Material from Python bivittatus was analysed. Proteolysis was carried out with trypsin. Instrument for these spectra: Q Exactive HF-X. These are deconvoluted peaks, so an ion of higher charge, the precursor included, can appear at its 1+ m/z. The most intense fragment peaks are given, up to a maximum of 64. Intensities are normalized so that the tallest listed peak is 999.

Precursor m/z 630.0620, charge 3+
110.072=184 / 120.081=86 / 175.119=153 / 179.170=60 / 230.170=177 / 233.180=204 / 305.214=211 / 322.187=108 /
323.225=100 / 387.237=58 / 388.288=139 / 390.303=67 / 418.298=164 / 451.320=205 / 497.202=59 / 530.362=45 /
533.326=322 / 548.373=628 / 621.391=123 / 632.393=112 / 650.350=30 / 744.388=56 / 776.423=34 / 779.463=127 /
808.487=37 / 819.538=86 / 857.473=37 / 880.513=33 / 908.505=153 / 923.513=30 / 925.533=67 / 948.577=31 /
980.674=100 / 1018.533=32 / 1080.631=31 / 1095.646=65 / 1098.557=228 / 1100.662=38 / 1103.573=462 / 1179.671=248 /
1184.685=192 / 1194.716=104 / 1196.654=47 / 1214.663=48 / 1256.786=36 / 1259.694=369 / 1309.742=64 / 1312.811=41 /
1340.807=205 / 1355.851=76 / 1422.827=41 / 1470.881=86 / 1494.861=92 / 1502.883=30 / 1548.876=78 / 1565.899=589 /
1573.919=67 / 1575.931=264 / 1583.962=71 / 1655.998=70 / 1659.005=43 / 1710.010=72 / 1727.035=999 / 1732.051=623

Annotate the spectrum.
120.081,imm F
305.214,whole tag
390.303,a1
418.298,b1
451.320,y1
530.362,y2-H2O
533.326,b2
548.373,y2
632.393,b3
779.463,b4
808.487,int. VFEK[TMTpro]
880.513,a5
908.505,b5
980.674,y3
1256.786,y5
1312.811,a6
1340.807,b6
1355.851,y6
1470.881,y7

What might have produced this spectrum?
#1 [TMTpro]-LDVFEK[TMTpro]PK[TMTpro] [0.99]

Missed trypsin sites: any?
None.

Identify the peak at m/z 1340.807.
It is b6 at m/z 1340.807: the first 6 residues (LDVFEK), charge 1+.

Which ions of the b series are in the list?
b1, b2, b3, b4, b5 and b6.

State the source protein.
Target of Nesh-SH3-like (LOC103067032, A0A9F5INR1), residues 294 to 301.